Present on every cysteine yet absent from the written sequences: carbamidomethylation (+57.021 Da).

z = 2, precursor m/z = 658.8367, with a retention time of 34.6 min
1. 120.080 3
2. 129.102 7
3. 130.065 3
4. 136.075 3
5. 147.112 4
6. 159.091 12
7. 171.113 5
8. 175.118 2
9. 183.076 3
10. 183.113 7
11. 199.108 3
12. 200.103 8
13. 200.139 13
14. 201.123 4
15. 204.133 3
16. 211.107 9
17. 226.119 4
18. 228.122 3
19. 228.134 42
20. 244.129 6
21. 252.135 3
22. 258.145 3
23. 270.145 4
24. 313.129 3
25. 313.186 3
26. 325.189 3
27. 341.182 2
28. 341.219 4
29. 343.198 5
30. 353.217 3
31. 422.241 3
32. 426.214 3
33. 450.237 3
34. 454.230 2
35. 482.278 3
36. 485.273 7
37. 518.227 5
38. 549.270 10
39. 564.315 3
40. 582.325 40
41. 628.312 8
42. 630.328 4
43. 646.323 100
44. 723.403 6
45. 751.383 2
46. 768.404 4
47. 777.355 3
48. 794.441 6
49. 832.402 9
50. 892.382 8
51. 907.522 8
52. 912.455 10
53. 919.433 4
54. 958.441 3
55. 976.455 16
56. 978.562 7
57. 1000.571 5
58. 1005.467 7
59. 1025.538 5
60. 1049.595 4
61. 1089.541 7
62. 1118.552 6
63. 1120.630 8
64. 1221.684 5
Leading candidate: LNLGSWPPTM(ox)GK 0.99
Mods: oxidation on M10
Elemental formula: C59H93N15O17S
Mass error: -0.5 ppm
Cleavages seen: 8 of 11
Protein: Candidate dextranase Glycoside hydrolase family 66 (Fjoh_4431, A5FBI2)
Species: Flavobacterium johnsoniae
Neutral mass: 1315.659 Da
Order not fixed by the main ion series: L1-N2, P8-M10
Fragment matches: 129.10 = y1-18 | 147.11 = y1 | 159.09 = imm. W | 171.11 = int LG | 199.11 = int PT | 200.14 = a2 | 204.13 = y2 | 211.11 = b2-17 | 228.13 = b2 | 258.15 = int LGS | 341.22 = b3 | 485.27 = b5 | 549.27 = y5 | 582.33 = y6-64 | 628.31 = y6-18 | 646.32 = y6 | 751.38 = b7-17 | 768.40 = b7 | 832.40 = y7 | 912.46 = y9-64 | 919.43 = y8 | 958.44 = y9-18 | 976.46 = y9 | 1025.54 = y10-64 | 1089.54 = y10

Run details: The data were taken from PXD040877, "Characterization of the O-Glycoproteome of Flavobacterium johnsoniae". Sample: Flavobacterium johnsoniae UW101. Sample conditions: strain: UW101; extract: SDS-PAGE gel bands, trypsin digest. Digestion of the proteins employed trypsin. Instrument: Orbitrap Fusion Lumos.